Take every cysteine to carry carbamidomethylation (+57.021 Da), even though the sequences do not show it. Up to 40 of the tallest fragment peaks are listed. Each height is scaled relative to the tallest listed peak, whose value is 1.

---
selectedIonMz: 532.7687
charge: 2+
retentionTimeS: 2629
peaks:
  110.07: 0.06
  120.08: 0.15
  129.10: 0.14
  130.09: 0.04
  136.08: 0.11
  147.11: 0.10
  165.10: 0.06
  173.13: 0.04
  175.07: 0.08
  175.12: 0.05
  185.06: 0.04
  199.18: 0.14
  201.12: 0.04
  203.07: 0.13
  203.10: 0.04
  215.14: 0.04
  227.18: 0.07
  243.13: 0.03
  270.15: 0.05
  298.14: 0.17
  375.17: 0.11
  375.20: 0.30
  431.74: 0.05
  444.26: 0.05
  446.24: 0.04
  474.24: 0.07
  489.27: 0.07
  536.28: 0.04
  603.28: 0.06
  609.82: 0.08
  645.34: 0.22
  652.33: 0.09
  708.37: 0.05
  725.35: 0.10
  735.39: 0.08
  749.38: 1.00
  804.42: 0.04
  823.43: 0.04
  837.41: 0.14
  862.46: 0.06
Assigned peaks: 147.11 [y(1) +K], 489.27 [y(4) +NVE], 652.33 [y(5) +Y], 749.38 [y(6) +P], 375.20 [y(6)++], 862.46 [y(7) +L], 431.74 [y(7)++], 203.07 [b(2) +DS], 129.10 [y(1)-H2O], 130.09 [y(1)-NH3], 185.06 [b(2)-H2O], 298.14 [b(3)-H2O], 175.07 [a(2)], 173.13 [internal SL-CO], 201.12 [internal SL], 375.17 [internal PYN], 474.24 [internal PYNV], 603.28 [internal PYNVE], 136.08 [imm Y]
Ranked matches:
1. DSLPYNVEK (99%)
Mods: none; Molecular formula: C47H73N11O17; Precursor mass error: +4.0 ppm; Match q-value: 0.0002; Neutral mass: 1063.523 Da; Residues the ladder does not order: D1-S2, N6-E8

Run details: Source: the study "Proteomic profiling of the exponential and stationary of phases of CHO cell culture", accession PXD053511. Species: Cricetulus griseus. The sample: strain: CHO-K1GS (non-antibody producing); material: cell pellet; medium: CD FortiCHO with 4 mM L-glutamine; treatment: cycloheximide before harvest; dose: 100 µg/ml for 5 min; time: 96 h (exponential phase). Proteins were proteolysed with trypsin. Measured on Orbitrap Eclipse (HCD).